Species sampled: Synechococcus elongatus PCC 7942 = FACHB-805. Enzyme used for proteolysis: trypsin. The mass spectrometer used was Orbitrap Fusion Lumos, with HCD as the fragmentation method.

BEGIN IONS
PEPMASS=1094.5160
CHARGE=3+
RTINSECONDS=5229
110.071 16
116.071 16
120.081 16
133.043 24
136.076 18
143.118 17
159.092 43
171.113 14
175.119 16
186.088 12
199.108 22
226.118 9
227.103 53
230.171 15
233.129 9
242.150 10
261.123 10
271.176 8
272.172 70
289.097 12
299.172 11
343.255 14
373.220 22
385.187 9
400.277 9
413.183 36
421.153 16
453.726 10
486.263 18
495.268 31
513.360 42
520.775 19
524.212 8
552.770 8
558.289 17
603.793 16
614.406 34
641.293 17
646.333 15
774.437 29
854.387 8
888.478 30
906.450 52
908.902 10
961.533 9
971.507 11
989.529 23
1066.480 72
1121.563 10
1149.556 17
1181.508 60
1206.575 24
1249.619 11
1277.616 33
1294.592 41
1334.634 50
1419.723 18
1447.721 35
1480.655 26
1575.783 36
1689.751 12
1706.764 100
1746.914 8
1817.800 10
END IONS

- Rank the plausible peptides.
  1. [TMT6plex]-LGLTC[Carbamidomethyl]NTC[Carbamidomethyl]GAGLQPEWLDC[Carbamidomethyl]PYC[Carbamidomethyl]LTPR - 0.99

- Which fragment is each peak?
  133.043 is C(cam) immonium, 136.076 is Y immonium, 143.118 is int GL-28, 159.092 is W immonium, 171.113 is int GL, 175.119 is y1, 186.088 is int GAG, 199.108 is int TP, 226.118 is int QP, 227.103 is int PE, 230.171 is cleaved tag, 233.129 is int PY-28, 242.150 is int LQ, 261.123 is int PY, 272.172 is y2, 289.097 is int C[Carbamidomethyl]GA, 299.172 is int GLQ, 343.255 is b1, 373.220 is y3, 400.277 is b2, 413.183 is int PEW, 421.153 is int C[Carbamidomethyl]PY, 453.726 is y7^2+, 513.360 is b3, 614.406 is b4, 641.293 is int PEWLD, 646.333 is y5, 774.437 is b5, 888.478 is b6, 906.450 is y7, 908.902 is y14-18^2+, 961.533 is a7, 971.507 is b7-18, 989.529 is b7, 1066.480 is y8, 1121.563 is a8, 1149.556 is b8, 1181.508 is y9, 1206.575 is b9, 1249.619 is a10, 1277.616 is b10, 1294.592 is y10, 1334.634 is b11, 1419.723 is a12, 1447.721 is b12, 1480.655 is y11, 1575.783 is b13, 1689.751 is y13-17, 1706.764 is y13, 1817.800 is y14-17

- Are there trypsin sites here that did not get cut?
  None.

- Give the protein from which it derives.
  ATPase (Synpcc7942_2071, Q31LG8), residues 638 to 663.

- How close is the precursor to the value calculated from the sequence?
  The calculated m/z is 1094.5186, so the error is -2.4 ppm.